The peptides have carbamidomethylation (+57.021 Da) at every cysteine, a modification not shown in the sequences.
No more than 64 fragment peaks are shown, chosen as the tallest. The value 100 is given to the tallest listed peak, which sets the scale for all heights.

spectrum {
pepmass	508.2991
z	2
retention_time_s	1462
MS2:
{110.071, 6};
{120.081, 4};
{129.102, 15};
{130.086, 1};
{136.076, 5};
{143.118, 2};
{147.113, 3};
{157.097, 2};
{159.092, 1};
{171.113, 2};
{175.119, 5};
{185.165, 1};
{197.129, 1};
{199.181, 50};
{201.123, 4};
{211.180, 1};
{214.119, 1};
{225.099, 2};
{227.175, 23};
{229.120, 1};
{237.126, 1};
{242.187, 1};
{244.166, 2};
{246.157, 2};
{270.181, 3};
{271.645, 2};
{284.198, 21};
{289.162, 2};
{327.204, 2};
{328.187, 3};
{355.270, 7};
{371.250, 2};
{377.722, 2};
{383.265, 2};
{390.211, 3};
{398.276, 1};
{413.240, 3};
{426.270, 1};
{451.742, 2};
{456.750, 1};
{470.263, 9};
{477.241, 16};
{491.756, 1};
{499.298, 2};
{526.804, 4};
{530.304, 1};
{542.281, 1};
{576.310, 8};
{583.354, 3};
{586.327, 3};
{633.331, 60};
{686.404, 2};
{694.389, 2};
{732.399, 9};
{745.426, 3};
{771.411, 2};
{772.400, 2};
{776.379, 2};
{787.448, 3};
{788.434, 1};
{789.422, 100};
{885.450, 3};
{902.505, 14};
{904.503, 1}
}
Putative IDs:
1. ILGVGVSTGGR - 99%
Error: +1.4 ppm; Matched intensity: 79%; Measured neutral mass: 1014.584 Da
Fragment annotation:
789.422  y9
633.331  y7
199.181  a2
227.175  b2
284.198  b3
477.241  y5
129.102  int. GV-CO
902.505  y10
732.399  y8
576.310  y6
355.270  a4
175.119  y1
270.181  int. LGV
390.211  y4
327.204  int. LGVG
772.400  y9-NH3
157.097  int. GV
171.113  int. LG
499.298  prec-H2O²⁺
143.118  int. LG-CO
771.411  y9-H2O
289.162  y3
383.265  b4
214.119  int. GVG

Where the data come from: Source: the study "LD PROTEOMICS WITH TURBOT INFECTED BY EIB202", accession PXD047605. Biological source: Scophthalmus maximus. Conditions of this sample: material: liver lipid droplets; time: 48 hours post-injection; treatment: PBS injection (control). Protease for the digest: trypsin. Spectra from Q Exactive HF, fragmentation method HCD.